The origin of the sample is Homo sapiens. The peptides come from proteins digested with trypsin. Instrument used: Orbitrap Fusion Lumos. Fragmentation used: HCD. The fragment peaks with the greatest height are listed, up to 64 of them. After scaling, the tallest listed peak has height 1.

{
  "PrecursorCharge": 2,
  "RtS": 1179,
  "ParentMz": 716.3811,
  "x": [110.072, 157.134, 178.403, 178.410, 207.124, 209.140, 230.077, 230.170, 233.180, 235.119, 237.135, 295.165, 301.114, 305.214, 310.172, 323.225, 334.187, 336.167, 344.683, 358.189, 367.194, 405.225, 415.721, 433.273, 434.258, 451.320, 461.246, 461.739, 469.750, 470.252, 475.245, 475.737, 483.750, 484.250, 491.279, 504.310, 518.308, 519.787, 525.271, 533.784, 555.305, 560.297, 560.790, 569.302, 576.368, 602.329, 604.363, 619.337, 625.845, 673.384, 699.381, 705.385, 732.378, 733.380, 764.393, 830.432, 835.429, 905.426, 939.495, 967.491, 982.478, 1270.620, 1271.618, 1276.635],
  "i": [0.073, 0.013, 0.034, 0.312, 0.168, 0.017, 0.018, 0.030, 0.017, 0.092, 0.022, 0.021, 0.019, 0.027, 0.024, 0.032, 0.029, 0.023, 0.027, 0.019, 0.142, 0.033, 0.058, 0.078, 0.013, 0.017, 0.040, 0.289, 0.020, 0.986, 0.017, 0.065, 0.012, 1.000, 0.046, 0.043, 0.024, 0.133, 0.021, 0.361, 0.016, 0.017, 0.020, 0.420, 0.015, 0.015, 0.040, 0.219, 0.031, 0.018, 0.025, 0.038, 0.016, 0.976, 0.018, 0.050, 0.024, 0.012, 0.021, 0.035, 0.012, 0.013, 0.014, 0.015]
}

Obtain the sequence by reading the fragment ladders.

For precursor m/z 716.3811 and charge 2+: neutral mass 1430.748 Da.

The y series goes from the C-terminus, and its starting value is water plus a proton (19.018):
y2 295.165: +276.147 = tentatively L/I + Y, order unknown
y(n) 602.329: +307.164 = a gap (residues unknown)
y(n) 699.381: +97.052 = P
From: last y ion; to: whole peptide (MH+); difference: 732.37 = a gap (residues unknown)

b-ion ladder, read starting at the N-terminus, from a single proton (1.007):
b1 433.273: +432.266 = Q with the terminal +304.21
b2 504.310: +71.037 = A
b3 619.337: +115.027 = D
b4 733.380: +114.043 = N
b5 830.432: +97.052 = P
b6 967.491: +137.059 = H

Between the cleavages of b 967.491 and y 295.165, by the precursor mass: 170.11 = tentatively A + V, or G + L/I, order unknown

The steps fix (tmtpro)-QADNPH[gap 170.11][gap 276.147], where a mass stands for residues that they leave open.

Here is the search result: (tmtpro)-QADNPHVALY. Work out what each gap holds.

VA accounts for the 170.11 gap (calc. 170.106).
LY accounts for the 276.147 gap (calc. 276.147).
Calculated mass 1430.748 Da; observed 1430.748 Da.

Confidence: 0.99
Fragment ions:
ion	m/z
Imm-H	110.072
PH-CO internal	207.124
HV-CO internal	209.140
DN internal	230.077
PH internal	235.119
HV internal	237.135
y2	295.165
ADN internal	301.114
cleaved tag	305.214
PHV internal	334.187
PHVA internal	405.225
b1	433.273
b6-H2O++	475.245
b6-NH3++	475.737
b6++	484.250
b2	504.310
PHVAL internal	518.308
b7-NH3++	525.271
b7++	533.784
b8-H2O++	560.297
b8-NH3++	560.790
b8++	569.302
y5	602.329
b3	619.337
b9++	625.845
y6	699.381
a4	705.385
b4	733.380
b5	830.432
a6	939.495
b6	967.491